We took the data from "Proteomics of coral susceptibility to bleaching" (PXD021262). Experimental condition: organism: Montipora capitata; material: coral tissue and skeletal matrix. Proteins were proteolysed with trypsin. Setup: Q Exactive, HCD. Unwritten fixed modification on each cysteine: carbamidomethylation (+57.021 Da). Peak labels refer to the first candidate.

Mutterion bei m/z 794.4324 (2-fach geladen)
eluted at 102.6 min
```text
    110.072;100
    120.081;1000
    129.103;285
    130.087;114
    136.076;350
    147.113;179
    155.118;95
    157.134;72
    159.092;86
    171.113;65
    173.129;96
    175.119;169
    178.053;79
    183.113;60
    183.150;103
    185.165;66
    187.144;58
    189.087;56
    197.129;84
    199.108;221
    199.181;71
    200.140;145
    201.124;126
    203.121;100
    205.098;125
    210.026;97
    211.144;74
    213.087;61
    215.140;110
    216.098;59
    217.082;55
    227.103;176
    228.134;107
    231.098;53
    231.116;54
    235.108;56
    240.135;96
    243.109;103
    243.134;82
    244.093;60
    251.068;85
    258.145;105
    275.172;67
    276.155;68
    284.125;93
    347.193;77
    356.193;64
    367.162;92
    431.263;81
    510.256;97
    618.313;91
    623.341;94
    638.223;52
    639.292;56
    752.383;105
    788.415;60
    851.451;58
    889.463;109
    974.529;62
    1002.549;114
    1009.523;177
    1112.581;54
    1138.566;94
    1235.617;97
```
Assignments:
y1-H2O	129.103
y1	147.113
y2-H2O	200.140
y2-NH3	201.124
y10	1002.549
y1-NH3	130.087
y9	889.463
y3-NH3	258.145
a2	203.121
y5	431.263
y3	275.172
y8	788.415
b2	231.116
Sequence: VMNQLLTEIDGVGAK [highly likely]
Calculated mass: 1586.8338 Da
Matched intensity: 21%
Cleavages seen: 7 of 14
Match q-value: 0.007